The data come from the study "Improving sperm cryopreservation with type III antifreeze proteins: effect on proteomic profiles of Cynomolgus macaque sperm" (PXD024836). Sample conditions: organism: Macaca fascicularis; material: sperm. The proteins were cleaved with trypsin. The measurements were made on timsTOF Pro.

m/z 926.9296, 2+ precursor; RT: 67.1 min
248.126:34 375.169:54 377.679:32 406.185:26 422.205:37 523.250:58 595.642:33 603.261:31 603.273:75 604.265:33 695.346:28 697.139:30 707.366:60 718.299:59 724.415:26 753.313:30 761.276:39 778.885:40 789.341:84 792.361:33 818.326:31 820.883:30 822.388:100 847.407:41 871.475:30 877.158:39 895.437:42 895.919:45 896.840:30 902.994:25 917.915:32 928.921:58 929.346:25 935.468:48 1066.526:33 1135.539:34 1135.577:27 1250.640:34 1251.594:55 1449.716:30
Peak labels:
| m/z | ion |
|---|---|
| 422.205 | y3 +QM(ox)K |
| 523.250 | y4 +T |
| 707.366 | y6 +AL |
| 822.388 | y7 +D |
| 935.468 | y8 +I |
| 1135.577 | y10 +AE |
| 375.169 | b3 +C(cam)LT |
| 603.273 | b5 +DL |
| 718.299 | b6 +D |
| 789.341 | b7 +A |
| 871.475 | y8-CH4SO |
| 917.915 | parent-H2O 2+ |
Sequence: C(cam)LTDLDAEIDALTQM(ox)K
Assignment confidence: confident
Modified residues: carbamidomethylation on C1 and oxidation on M15 | Mass error: -8.0 ppm | Explained intensity: 41% | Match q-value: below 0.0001 | Neutral mass: 1851.845 Da | Order not fixed by the main ion series: C1-T3, D4-L5, A11-L12, Q14-K16